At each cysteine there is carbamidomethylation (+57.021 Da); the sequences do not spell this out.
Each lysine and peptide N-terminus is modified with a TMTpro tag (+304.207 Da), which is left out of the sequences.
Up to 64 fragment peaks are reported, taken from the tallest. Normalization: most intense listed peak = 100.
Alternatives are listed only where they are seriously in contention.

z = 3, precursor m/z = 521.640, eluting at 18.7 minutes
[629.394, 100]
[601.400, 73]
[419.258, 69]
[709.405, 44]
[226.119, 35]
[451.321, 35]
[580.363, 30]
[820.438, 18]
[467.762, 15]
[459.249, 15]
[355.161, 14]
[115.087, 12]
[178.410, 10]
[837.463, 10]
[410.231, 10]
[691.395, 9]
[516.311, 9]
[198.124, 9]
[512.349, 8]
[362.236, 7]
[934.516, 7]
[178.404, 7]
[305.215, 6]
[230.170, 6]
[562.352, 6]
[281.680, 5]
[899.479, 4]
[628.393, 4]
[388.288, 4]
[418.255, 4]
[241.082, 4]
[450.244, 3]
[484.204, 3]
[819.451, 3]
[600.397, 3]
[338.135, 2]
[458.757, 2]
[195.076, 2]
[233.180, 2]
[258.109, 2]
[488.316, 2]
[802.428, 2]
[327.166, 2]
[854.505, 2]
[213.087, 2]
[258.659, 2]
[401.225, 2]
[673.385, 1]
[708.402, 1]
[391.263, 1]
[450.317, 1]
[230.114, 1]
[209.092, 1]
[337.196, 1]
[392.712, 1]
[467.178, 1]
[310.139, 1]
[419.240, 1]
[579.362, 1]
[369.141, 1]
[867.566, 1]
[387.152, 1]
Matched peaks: 629.394 = b4, 601.400 = a4, 419.258 = b2, 709.405 = y3, 226.119 = PQ internal, 451.321 = y1, 580.363 = y2, 820.438 = y4-NH3, 467.762 = y5++, 459.249 = y5-NH3++, 355.161 = PQE internal, 837.463 = y4, 410.231 = y4-H2O++, 691.395 = y3-H2O, 516.311 = b3, 198.124 = PQ-CO internal, 362.236 = b1, 934.516 = y5, 305.215 = intact tag, 562.352 = y2-H2O, 281.680 = y2-H2O++, 484.204 = PQEE internal, 819.451 = y4-H2O, 458.757 = y5-H2O++, 258.109 = QE internal, 488.316 = a3, 854.505 = b6, 391.263 = a2, 230.114 = QE-CO internal, 419.240 = y4++, 369.141 = QEE-H2O internal, 387.152 = QEE internal
Best match: GGPLPQEEK (near certain)
Modifications: only the fixed ones | Elemental formula: C57[13C]14H117N13[15N]4O21 | Share of listed intensity explained: 85% | Protein match: pre-mRNA 3' end processing protein WDR33 (WDR33, Q9C0J8) | Protein positions: 1036-1044 | Order not shown by the fragments: none

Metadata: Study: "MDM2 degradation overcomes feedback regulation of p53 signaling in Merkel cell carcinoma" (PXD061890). Species of origin: Homo sapiens. Peptides were produced with trypsin as the protease. Data were collected with HCD fragmentation on Orbitrap Fusion Lumos.